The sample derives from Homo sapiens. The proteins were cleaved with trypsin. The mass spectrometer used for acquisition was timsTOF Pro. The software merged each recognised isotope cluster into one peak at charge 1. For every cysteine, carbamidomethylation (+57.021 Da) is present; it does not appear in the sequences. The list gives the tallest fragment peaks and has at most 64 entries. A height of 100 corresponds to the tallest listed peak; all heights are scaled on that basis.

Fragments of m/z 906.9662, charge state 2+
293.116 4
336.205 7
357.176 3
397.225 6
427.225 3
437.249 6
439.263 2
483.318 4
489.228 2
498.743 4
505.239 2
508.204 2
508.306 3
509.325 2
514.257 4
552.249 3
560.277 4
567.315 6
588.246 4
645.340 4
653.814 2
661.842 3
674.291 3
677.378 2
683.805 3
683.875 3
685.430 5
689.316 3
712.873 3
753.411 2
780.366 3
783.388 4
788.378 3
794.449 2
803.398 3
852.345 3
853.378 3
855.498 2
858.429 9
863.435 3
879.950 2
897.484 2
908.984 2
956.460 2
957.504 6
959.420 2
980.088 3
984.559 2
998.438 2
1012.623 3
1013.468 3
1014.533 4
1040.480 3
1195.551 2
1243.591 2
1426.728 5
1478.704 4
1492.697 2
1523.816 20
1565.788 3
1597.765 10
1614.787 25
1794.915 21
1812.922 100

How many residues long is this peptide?
15 residues long.

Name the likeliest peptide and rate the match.
VVHTNYDEYAIFLTK 0.99

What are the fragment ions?
prec	1812.92
y13	1614.79
y13-NH3	1597.77
b3	336.21
b4	437.25
b13(2+)	783.39
b10-NH3(2+)	588.25
y4	508.31
b13	1565.79
b9-H2O(2+)	552.25
y8	984.56
y7	855.50

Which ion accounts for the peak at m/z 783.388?
The peak at m/z 783.388 belongs to b13(2+), i.e. the first 13 residues (VVHTNYDEYAIFL), charge 2+.

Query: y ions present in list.
y4, y7, y8 and y13.